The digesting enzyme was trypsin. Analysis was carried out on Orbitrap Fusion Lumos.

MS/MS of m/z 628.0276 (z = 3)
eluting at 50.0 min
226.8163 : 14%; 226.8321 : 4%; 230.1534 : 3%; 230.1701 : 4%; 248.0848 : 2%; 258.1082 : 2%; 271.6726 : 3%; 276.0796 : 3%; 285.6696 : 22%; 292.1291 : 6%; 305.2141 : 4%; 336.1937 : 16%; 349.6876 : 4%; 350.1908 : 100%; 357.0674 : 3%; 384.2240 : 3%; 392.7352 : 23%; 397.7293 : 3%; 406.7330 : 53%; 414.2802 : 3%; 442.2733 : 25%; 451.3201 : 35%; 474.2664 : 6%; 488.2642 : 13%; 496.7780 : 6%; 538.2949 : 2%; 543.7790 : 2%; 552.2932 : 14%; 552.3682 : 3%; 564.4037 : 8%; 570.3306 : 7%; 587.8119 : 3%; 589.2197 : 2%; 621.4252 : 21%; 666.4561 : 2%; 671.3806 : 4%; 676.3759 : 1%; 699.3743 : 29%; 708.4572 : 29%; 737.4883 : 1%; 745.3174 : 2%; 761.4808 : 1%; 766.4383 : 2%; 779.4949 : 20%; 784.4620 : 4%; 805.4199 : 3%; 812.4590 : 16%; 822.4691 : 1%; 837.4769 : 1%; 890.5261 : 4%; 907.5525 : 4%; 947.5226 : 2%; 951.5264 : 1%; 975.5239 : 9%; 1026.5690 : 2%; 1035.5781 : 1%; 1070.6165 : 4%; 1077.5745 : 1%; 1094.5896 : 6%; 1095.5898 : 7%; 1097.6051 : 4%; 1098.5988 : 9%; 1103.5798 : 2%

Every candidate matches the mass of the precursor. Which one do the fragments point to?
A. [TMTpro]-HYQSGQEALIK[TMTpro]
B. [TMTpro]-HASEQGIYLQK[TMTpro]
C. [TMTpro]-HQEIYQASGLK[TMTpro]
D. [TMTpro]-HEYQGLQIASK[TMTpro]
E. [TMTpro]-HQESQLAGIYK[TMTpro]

Which one? C, [TMTpro]-HQEIYQASGLK[TMTpro].

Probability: 0.99
Interpreted peaks: 451.3201 = y(1) +K[TMTpro] | 564.4037 = y(2) +L | 621.4252 = y(3) +G | 708.4572 = y(4) +S | 779.4949 = y(5) +A | 907.5525 = y(6) +Q | 1070.6165 = y(7) +Y | 442.2733 = b(1) +[TMTpro]-H | 570.3306 = b(2) +Q | 285.6696 = b(2)++ | 699.3743 = b(3) +E | 350.1908 = b(3)++ | 812.4590 = b(4) +I | 406.7330 = b(4)++ | 975.5239 = b(5) +Y | 488.2642 = b(5)++ | 1103.5798 = b(6) +Q | 552.2932 = b(6)++ | 587.8119 = b(7)++ +A | 761.4808 = y(5)-H2O | 890.5261 = y(6)-NH3 | 397.7293 = b(4)-H2O++ | 543.7790 = b(6)-NH3++ | 414.2802 = a(1) | 671.3806 = a(3) | 784.4620 = a(4) | 947.5226 = a(5) | 258.1082 = int(QE) | 292.1291 = int(YQ) | 305.2141 = cleaved tag